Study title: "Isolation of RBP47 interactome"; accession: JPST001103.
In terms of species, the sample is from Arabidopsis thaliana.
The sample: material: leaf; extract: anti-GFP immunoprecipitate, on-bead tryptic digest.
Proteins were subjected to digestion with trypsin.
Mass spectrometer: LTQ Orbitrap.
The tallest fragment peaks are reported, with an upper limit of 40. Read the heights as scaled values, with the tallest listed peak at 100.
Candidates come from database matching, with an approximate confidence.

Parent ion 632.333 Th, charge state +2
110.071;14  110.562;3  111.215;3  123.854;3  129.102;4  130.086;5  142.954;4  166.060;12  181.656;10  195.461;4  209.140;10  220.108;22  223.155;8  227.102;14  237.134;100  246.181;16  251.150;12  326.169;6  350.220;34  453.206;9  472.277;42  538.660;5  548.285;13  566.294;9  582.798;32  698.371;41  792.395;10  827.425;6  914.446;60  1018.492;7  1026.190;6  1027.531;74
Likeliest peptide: VHISEPEPEVK
P(correct): 99%
Other possibilities: n/a
Matched intensity: 85% | Bond coverage: 6 of 10 | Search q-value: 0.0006 | Observed mass: 1262.651 Da | Order not shown by the fragments: S4-E5, P6-E7, P8-E9, V10-K11
What each peak is:
110.071,immonium H
129.102,y1-H2O
130.086,y1-NH3
209.140,a2
223.155,int. HI-CO
227.102,int. EP
237.134,b2
246.181,y2
251.150,int. HI
326.169,int. PEV
350.220,b3
472.277,y4
548.285,b5-H2O
566.294,b5
582.798,y10(2+)
698.371,y6
792.395,b7
914.446,y8
1018.492,b9
1027.531,y9